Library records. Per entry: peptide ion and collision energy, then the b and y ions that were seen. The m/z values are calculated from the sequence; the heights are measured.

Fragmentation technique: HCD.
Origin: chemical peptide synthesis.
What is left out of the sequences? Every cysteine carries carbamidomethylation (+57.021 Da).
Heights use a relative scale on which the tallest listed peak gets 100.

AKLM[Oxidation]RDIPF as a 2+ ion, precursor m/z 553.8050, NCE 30
• 200.14	12 <b2>
• 263.14	100 <y2>
• 313.22	2 <b3>
• 366.20	8 <b6 2+>
• 376.22	3 <y3>
• 422.74	12 <b7 2+>
• 454.24	2 <y7 2+>
• 471.27	12 <b8 2+>
• 518.29	9 <y8 2+>
• 616.36	1 <b5>
• 647.35	2 <y5>
• 731.39	16 <b6>
• 794.39	7 <y6>
• 844.47	67 <b7>
• 907.47	25 <y7>

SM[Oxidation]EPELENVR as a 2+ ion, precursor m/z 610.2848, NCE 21
• 175.12	4 <y1>
• 235.07	45 <b2>
• 274.19	2 <y2>
• 364.12	62 <b3>
• 388.23	6 <y3>
• 428.73	6 <y7 2+>
• 461.17	1 <b4>
• 493.25	8 <y8 2+>
• 517.27	9 <y4>
• 566.77	4 <y9 2+>
• 590.21	3 <b5>
• 630.36	6 <y5>
• 703.30	4 <b6>
• 759.40	3 <y6>
• 832.34	3 <b7>
• 856.45	100 <y7>
• 985.49	41 <y8>
• 1045.45	2 <b9>

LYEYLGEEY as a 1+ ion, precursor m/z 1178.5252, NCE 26
• 182.08	4 <y1>
• 277.15	44 <b2>
• 311.12	10 <y2>
• 406.20	100 <b3>
• 440.17	3 <y3>
• 497.19	9 <y4>
• 569.26	100 <b4>
• 610.27	46 <y5>
• 682.34	46 <b5>
• 739.37	25 <b6>
• 773.34	38 <y6>
• 868.41	49 <b7>
• 902.38	11 <y7>
• 997.45	37 <b8>
• 1065.44	2 <y8>

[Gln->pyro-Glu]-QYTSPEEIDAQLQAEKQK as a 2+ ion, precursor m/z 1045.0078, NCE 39
• 147.11	36 <y1>
• 275.10	94 <b2>
• 275.17	60 <y2>
• 376.15	75 <b3>
• 403.27	93 <y3>
• 463.18	20 <b4>
• 532.31	59 <y4>
• 603.35	100 <y5>
• 689.28	9 <b6>
• 731.40	36 <y6>
• 818.32	8 <b7>
• 844.49	47 <y7>
• 972.55	22 <y8>
• 1043.58	50 <y9>
• 1158.61	65 <y10>
• 1271.70	26 <y11>
• 1400.74	17 <y12>
• 1529.78	12 <y13>
• 1626.83	11 <y14>

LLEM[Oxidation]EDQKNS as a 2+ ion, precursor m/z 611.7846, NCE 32
• 220.09	16 <y2>
• 227.18	100 <b2>
• 348.19	33 <y3>
• 356.22	30 <b3>
• 476.25	23 <y4>
• 503.25	15 <b4>
• 720.32	24 <y6>
• 747.32	16 <b6>
• 867.35	51 <y7>
• 996.39	47 <y8>

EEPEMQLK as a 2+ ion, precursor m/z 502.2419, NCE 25
• 147.11	2 <y1>
• 259.09	9 <b2>
• 260.20	2 <y2>
• 373.20	100 <y6 2+>
• 388.26	3 <y3>
• 519.30	7 <y4>
• 648.34	5 <y5>
• 745.39	37 <y6>

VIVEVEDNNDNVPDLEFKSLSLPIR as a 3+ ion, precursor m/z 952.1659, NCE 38
• 175.12	17 <y1>
• 213.16	100 <b2>
• 288.20	2 <y2>
• 312.23	22 <b3>
• 385.26	35 <y3>
• 441.27	19 <b4>
• 457.30	1 <y8 2+>
• 498.34	12 <y4>
• 540.34	1 <b5>
• 585.37	20 <y5>
• 651.89	4 <y11 2+>
• 698.46	13 <y6>
• 709.41	2 <y12 2+>
• 757.93	13 <y13 2+>
• 785.49	43 <y7>
• 807.47	2 <y14 2+>
• 913.58	18 <y8>
• 1060.65	20 <y9>
• 1189.69	11 <y10>
• 1302.78	17 <y11>
• 1417.80	4 <y12>
• 1514.86	60 <y13>
• 1613.93	2 <y14>
• 1727.97	2 <y15>

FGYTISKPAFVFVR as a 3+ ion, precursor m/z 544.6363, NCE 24
• 175.12	1 <y1>
• 205.10	23 <b2>
• 260.67	2 <y4 2+>
• 274.19	2 <y2>
• 334.20	1 <y5 2+>
• 368.16	12 <b3>
• 418.24	18 <y7 2+>
• 421.26	13 <y3>
• 469.21	7 <b4>
• 482.29	8 <y8 2+>
• 520.32	9 <y4>
• 525.81	27 <y9 2+>
• 582.29	3 <b5>
• 582.35	46 <y10 2+>
• 632.87	100 <y11 2+>
• 667.39	7 <y5>
• 669.32	1 <b6>
• 714.41	54 <y12 2+>
• 738.43	3 <y6>
• 742.92	75 <y13 2+>
• 797.42	1 <b7>
• 835.48	31 <y7>
• 963.58	1 <y8>
• 965.51	1 <b9>
• 1050.61	3 <y9>
• 1112.58	2 <b10>

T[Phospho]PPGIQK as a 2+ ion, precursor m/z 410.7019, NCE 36
• 147.11	41 <y1>
• 271.67	6 <y5 2+>
• 275.17	22 <y2>
• 320.19	15 <y6 2+>
• 388.26	6 <y3>
• 445.28	21 <y4>
• 542.33	100 <y5>
• 639.38	34 <y6>

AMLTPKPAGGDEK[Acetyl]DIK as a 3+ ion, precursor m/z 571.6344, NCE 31
• 147.11	9 <y1>
• 203.08	35 <b2>
• 260.20	18 <y2>
• 316.17	6 <b3>
• 375.22	3 <y3>
• 417.22	3 <b4>
• 536.27	33 <y10 2+>
• 545.33	5 <y4>
• 600.32	23 <y11 2+>
• 648.84	47 <y12 2+>
• 674.37	8 <y5>
• 699.37	34 <y13 2+>
• 755.91	22 <y14 2+>
• 789.40	3 <y6>
• 821.43	3 <y15 2+>
• 846.42	2 <y7>
• 903.44	12 <y8>
• 974.48	9 <y9>
• 1071.53	100 <y10>
• 1199.63	4 <y11>
• 1296.68	5 <y12>